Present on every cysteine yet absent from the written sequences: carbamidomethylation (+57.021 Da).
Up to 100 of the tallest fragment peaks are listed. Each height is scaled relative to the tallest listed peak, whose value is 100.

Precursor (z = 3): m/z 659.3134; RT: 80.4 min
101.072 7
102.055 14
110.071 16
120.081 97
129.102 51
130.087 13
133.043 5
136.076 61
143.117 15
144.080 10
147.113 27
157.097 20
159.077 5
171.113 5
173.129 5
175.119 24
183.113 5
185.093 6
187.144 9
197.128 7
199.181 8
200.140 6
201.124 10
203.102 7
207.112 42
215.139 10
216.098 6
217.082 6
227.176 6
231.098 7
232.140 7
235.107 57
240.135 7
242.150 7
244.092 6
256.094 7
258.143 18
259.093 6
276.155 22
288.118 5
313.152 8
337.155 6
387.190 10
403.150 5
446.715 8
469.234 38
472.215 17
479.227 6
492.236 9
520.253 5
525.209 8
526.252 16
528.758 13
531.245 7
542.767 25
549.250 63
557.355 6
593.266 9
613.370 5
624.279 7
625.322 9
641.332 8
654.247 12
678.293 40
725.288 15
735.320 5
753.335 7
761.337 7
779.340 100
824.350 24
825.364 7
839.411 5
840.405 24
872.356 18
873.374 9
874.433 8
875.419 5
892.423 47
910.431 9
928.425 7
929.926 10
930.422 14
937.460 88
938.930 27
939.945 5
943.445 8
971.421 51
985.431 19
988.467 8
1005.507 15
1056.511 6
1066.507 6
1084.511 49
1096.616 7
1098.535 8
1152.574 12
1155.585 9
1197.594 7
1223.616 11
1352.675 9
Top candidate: VGGTDGHEAFLLTEGSEEK (prob. 99%)
Mods: none
Chemical formula: C84H130N22O33
Calculated monoisotopic mass: 1974.9171 Da
Precursor mass error: +0.7 ppm
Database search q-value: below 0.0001
Source protein: Mitofusin-2 (Mfn2, Q80U63)
Position in protein: 136-154
Measured neutral mass: 1974.918 Da
Order not shown by the fragments: G3-H7
Peak annotations: imm(E) at 102.055, imm(H) at 110.071, imm(F) at 120.081, a2 at 129.102, y1-NH3 at 130.087, y1 at 147.113, b2 at 157.097, int GT at 159.077, int LT-CO at 187.144, int LT-H2O at 197.128, int LL-CO at 199.181, y3++ at 203.102, int LT at 215.139, int GGT at 216.098, int TD at 217.082, int LL at 227.176, int TE at 231.098, y2-H2O at 258.143, int EE at 259.093, y2 at 276.155, int TEG at 288.118, y3-H2O at 387.190, y8++ at 446.715, y4 at 492.236, y5-H2O at 531.245, y5 at 549.250, b7 at 624.279, y6 at 678.293, y7-H2O at 761.337, y7 at 779.340, b9 at 824.350, y8 at 892.423, y17++ at 910.431, y18-H2O++ at 929.926, y18-NH3++ at 930.422, y18++ at 938.930, b10 at 971.421, precursor++ at 988.467, y9 at 1005.507, a11 at 1056.511, b11-H2O at 1066.507, b11 at 1084.511, y10 at 1152.574, b12 at 1197.594, y11 at 1223.616

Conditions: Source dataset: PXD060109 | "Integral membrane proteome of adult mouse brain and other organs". The biological material was derived from Mus musculus. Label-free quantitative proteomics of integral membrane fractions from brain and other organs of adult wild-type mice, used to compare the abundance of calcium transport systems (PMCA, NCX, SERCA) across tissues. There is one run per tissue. Sample details: genotype: wild type; material: bladder; extract: integral membrane fraction (carbonate-extracted); time: adult. Protease: trypsin.